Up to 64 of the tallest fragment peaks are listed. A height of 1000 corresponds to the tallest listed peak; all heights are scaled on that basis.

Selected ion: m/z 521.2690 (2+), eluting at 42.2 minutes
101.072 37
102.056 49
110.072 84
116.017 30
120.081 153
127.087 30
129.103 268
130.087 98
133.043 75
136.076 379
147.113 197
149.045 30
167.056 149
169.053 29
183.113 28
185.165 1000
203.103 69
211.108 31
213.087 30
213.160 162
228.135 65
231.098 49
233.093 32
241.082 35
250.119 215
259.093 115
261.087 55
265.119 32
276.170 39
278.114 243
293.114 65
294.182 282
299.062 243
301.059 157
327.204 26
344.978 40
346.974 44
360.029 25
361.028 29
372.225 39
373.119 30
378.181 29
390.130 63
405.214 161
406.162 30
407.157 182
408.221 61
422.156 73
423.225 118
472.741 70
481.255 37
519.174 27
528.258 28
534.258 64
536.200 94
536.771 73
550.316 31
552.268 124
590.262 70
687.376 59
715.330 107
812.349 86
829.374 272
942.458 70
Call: VINYEEFK
Reliability: near certain
Mods: none; Formula: C49H72N10O15; Share of listed intensity explained: 72%; Backbone bonds with an ion: 7 of 7; Taxon: Equus caballus; Stretches of unproven order: none
Matched peaks: immonium E = 102.056; immonium F = 120.081; y1-H2O = 129.103; y1-NH3 = 130.087; immonium Y = 136.076; y1 = 147.113; a2 = 185.165; b2 = 213.160; internal-IN = 228.135; internal-EE-CO = 231.098; internal-EE-H2O = 241.082; internal-NY-CO = 250.119; internal-EE = 259.093; internal-YE-CO = 265.119; y2-H2O = 276.170; internal-NY = 278.114; internal-YE = 293.114; y2 = 294.182; b3 = 327.204; y3-H2O = 405.214; internal-EEF = 406.162; internal-NYE = 407.157; internal-YEE = 422.156; y3 = 423.225; y4-H2O = 534.258; internal-NYEE = 536.200; y4 = 552.268; y5 = 715.330; y6-NH3 = 812.349; y6 = 829.374; y7 = 942.458

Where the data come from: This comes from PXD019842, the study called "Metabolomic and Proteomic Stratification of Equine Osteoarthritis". Source species: Equus caballus. Sample details: material: synovial fluid; extract: ProteoMiner depleted. The peptides result from digestion with trypsin. Run on Q Exactive.